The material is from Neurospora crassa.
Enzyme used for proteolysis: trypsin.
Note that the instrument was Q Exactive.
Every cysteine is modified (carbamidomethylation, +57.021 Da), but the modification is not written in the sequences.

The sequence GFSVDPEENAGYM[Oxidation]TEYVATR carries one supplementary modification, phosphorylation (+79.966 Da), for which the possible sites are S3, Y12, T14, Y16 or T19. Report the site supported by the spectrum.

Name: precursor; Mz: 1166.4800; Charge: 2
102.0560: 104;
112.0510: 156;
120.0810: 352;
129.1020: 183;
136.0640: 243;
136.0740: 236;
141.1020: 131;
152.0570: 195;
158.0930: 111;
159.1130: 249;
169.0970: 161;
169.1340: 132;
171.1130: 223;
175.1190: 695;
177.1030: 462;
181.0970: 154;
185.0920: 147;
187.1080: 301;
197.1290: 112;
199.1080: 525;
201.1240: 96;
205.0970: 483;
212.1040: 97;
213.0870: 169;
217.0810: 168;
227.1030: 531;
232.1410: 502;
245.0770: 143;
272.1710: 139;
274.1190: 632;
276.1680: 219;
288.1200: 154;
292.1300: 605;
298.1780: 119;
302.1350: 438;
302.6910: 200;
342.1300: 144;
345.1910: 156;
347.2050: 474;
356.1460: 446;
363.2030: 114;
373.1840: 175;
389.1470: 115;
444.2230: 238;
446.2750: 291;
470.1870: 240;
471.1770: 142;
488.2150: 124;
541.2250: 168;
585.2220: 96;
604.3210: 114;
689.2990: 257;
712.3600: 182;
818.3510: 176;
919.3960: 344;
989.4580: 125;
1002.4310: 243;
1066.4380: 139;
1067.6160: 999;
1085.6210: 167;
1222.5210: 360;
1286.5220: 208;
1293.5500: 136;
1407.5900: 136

Y16 fits y5 at 689.2990 and y6 at 818.3510; the alternative, T14, fails to. Y16 fits y2 at 276.1680, y3 at 347.2050 and y4 at 446.2750; the alternative, T19, fails to. A fit to y5 at 689.2990, y6 at 818.3510 and y7 at 919.3960 is obtained with Y16 and not with Y12. The peptide is GFSVDPEENAGYM[Oxidation]TEY[Phospho]VATR, with the modification on Y16.

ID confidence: 0.98
Peak labels: y1 at 175.1190, b3-18 at 274.1190, b3 at 292.1300, b2 at 205.0970, y3 at 347.2050, a2 at 177.1030, internal PEE at 356.1460, internal SVD at 302.1350, y10-64 at 1222.5210, imm(F) at 120.0810, y7 at 919.3960, y4 at 446.2750, y5 at 689.2990, y8-64 at 1002.4310, internal PEEN at 470.1870, imm(Y) at 136.0740, y2 at 276.1680, y10 at 1286.5220, y6 at 818.3510, b4-18 at 373.1840, internal PEENA at 541.2250, internal DPE at 342.1300, internal DPEE at 471.1770, y8 at 1066.4380, y11-64 at 1293.5500, b5-18 at 488.2150, y1-17 at 158.0930, imm(E) at 102.0560